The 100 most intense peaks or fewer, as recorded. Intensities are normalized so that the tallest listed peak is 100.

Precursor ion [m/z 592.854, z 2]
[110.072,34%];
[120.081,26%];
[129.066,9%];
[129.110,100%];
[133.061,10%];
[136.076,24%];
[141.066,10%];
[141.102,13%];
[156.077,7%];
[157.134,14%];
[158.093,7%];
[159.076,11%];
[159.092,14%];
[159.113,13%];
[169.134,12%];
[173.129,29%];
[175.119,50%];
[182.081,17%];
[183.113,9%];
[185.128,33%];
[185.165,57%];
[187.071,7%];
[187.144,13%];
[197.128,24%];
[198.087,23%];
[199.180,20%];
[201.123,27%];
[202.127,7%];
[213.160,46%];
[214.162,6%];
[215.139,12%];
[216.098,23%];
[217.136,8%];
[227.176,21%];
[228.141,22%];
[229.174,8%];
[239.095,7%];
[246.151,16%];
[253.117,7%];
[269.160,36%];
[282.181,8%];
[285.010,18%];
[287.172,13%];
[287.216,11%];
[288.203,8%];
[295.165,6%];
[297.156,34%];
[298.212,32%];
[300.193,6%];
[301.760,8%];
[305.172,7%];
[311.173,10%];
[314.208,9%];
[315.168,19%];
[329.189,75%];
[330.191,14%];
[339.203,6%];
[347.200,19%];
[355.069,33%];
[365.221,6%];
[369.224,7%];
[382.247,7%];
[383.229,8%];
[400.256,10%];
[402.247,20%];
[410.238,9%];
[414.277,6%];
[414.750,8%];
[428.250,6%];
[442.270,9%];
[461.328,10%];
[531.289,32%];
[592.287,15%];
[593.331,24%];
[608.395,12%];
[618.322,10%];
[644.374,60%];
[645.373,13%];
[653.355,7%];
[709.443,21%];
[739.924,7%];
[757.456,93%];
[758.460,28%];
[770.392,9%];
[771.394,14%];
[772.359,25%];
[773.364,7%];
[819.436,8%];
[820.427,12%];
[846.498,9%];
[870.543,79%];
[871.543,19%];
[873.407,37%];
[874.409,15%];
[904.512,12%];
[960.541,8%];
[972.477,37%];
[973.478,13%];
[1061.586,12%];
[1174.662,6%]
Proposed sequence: AGSVILLENLR
Chance of being right: 0.99
Modified residues: none; Calculated mass: 1183.6925 Da; Backbone bonds with an ion: 9 of 10; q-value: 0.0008; Source protein: Phosphoglycerate kinase 1 (PGK1, P00558); Protein positions: 113-123; Observed mass: 1183.693 Da; Stretches of unproven order: A1-G2
Identified fragments:
b2	129.066
y1-NH3	158.093
y1	175.119
b3-H2O	198.087
b3	216.098
internal-SVI-H2O	282.181
a4	287.172
y2	288.203
b4-H2O	297.156
internal-SVI	300.193
b4	315.168
a5	400.256
y3	402.247
b5-H2O	410.238
b5	428.250
y4	531.289
y5	644.374
y5 iso1	645.373
y6	757.456
y6 iso1	758.460
y7	870.543
y7 iso1	871.543

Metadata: The sample material stems from Homo sapiens. Proteolysis: trypsin. MS2 spectra: HCD, acquired on Q Exactive HF.